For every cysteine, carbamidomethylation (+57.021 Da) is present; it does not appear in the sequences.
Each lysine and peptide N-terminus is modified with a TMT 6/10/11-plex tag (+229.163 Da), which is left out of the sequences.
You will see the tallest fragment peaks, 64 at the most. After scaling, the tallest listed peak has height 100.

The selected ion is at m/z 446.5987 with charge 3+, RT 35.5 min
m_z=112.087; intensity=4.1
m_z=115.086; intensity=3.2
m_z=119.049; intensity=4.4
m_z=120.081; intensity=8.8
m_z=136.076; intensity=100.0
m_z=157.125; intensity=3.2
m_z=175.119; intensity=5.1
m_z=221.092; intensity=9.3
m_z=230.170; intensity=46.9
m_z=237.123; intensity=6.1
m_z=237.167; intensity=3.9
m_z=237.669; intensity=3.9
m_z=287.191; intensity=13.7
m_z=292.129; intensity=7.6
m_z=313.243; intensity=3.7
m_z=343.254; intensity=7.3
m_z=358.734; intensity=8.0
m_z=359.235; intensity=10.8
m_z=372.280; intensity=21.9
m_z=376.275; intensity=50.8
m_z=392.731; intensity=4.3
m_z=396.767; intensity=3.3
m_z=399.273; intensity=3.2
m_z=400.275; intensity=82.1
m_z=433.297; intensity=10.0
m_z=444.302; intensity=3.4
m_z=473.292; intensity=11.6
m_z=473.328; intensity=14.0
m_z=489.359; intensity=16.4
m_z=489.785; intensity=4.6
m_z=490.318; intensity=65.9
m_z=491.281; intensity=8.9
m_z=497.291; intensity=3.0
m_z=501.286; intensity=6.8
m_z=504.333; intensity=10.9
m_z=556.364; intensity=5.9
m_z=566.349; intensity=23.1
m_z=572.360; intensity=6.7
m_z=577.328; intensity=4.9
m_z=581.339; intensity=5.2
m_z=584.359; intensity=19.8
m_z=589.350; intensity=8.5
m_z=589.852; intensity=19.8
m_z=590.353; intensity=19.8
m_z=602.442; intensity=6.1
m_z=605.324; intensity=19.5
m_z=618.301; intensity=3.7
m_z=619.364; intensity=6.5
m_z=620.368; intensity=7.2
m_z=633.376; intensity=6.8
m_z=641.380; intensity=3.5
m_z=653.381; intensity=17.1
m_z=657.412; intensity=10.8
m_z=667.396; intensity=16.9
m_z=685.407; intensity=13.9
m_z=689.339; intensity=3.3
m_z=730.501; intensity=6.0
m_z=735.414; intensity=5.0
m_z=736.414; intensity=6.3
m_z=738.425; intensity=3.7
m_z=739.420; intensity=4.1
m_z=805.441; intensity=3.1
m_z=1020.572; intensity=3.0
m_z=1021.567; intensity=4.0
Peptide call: GLPSTYNK
Estimated probability: 0.99
Formula: C55[13C]8H102N12[15N]2O17
Error: -1.0 ppm
Matched intensity: 61%
Protein match: Argininosuccinate lyase (Asl, Q91YI0)
Peak labels:
mz,ion
136.076,immonium Y
230.170,intact tag
287.191,b1+
372.280,a2+
376.275,y1+
400.275,b2+
473.292,y2-NH3+
490.318,y2+
556.364,a4+
566.349,b4-H2O+
584.359,b4+
653.381,y3+
657.412,a5+
667.396,b5-H2O+
685.407,b5+
736.414,y4-H2O+

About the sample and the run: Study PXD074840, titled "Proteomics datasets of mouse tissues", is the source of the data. The sample material stems from Mus musculus. Sample conditions: strain: C57BL/6N; sex: male and female mixed in TMT set. Protease used: trypsin. Note that the data were acquired on Orbitrap Exploris 240 with HCD fragmentation.